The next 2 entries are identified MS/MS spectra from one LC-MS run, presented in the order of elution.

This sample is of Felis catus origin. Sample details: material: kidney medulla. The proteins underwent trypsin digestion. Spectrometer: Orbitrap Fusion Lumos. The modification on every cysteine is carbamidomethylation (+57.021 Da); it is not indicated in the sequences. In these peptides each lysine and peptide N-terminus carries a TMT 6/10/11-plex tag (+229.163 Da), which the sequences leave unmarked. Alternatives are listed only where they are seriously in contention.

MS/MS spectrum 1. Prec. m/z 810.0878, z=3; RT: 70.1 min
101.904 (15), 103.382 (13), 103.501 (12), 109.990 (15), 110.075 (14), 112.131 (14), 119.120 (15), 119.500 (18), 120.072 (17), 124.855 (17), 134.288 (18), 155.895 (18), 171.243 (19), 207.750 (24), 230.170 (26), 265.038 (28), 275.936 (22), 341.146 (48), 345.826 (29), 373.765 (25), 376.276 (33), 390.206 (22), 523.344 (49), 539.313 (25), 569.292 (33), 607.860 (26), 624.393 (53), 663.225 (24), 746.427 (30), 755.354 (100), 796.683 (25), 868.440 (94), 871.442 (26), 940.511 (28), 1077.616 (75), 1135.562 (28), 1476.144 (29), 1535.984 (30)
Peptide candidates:
1. SHDADLPGNSGAPENLTFK (90%)
Chemical formula: C100[13C]8H168N26[15N]2O35; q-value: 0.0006; Measured neutral mass: 2427.242 Da; Stretches of unproven order: S1-D3, A4-D5, P7-A12, P13-L16
Explained peaks: b5 at 755.354 | b6 at 868.440 | y7 at 1077.616 | y3 at 624.393 | y2 at 523.344 | PEN internal at 341.146 | y1 at 376.276 | b3 at 569.292 | intact tag at 230.170 | y7 2+ at 539.313

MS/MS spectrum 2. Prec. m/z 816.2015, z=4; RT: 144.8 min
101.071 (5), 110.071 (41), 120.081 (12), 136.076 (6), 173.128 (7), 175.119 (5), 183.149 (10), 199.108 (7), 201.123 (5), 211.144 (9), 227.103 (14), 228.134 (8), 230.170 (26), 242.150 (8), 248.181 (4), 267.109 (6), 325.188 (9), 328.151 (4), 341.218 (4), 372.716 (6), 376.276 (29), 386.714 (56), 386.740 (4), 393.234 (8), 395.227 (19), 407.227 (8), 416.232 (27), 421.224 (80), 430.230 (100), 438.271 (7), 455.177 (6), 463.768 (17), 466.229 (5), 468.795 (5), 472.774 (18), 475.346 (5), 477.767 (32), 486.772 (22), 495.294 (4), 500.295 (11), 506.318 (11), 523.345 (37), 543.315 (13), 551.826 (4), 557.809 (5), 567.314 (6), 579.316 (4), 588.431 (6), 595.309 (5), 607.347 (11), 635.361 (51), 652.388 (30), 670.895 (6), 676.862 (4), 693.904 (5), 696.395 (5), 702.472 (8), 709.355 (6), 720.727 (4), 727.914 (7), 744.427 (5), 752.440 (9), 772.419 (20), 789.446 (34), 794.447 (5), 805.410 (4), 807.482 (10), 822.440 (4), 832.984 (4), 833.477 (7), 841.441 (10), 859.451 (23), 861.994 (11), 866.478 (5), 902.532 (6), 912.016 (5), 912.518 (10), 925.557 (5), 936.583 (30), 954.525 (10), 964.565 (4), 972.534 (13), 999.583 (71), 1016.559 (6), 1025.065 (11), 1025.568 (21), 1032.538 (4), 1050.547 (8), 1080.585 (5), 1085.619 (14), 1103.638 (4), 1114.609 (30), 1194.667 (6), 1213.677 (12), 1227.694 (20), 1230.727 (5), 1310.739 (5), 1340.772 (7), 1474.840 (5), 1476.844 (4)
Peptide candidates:
1. YIEHSILQPETGPLNLIDPIHEFK (99%)
Chemical formula: C146[13C]8H239N33[15N]2O42; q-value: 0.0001; Measured neutral mass: 3260.777 Da; Stretches of unproven order: T11-G12, P13-L14
Explained peaks: b5 2+ at 430.230 | b5-H2O 2+ at 421.224 | y6 at 999.583 | b4 2+ at 386.714 | b3 at 635.361 | immonium H at 110.071 | y2 at 523.345 | y4 at 789.446 | b6-H2O 2+ at 477.767 | y3 at 652.388 | y7 at 1114.609 | y1 at 376.276 | intact tag at 230.170 | b5 at 859.451 | b6 2+ at 486.772 | y16 2+ 13C at 1025.568 | b4 at 772.419 | y8 at 1227.694 | y4 2+ at 395.227 | b7 at 1085.619 | PE internal at 227.103 | b7 2+ at 543.315 | b6 at 972.534 | b8 at 1213.677 | immonium F at 120.081 | y16 2+ at 1025.065 | y6 2+ at 500.295 | b2 at 506.318 | b8 2+ at 607.347 | y14 2+ 13C at 912.518 | b5-H2O at 841.441 | b6-H2O at 954.525 | PL-CO internal at 183.149 | PLN internal at 325.188 | PL internal at 211.144 | LQ internal at 242.150 | b1 at 393.234 | LN internal at 228.134 | SI-CO internal at 173.128 | PLNL internal at 438.271 | PE-CO internal at 199.108 | y10 2+ at 727.914 | y9 at 1340.772 | EH internal at 267.109 | y9 2+ at 670.895 | y5 at 902.532 | y16-NH3 2+ at 1016.559 | immonium Y at 136.076 | y17-NH3 2+ at 1080.585 | y14 2+ at 912.016 | a4 at 744.427 | immonium Q at 101.071 | SI internal at 201.123 | y7 2+ at 557.809 | b9 at 1310.739 | PETGPL internal at 595.309 | PET internal at 328.151 | y12 2+ at 832.984 | LNL internal at 341.218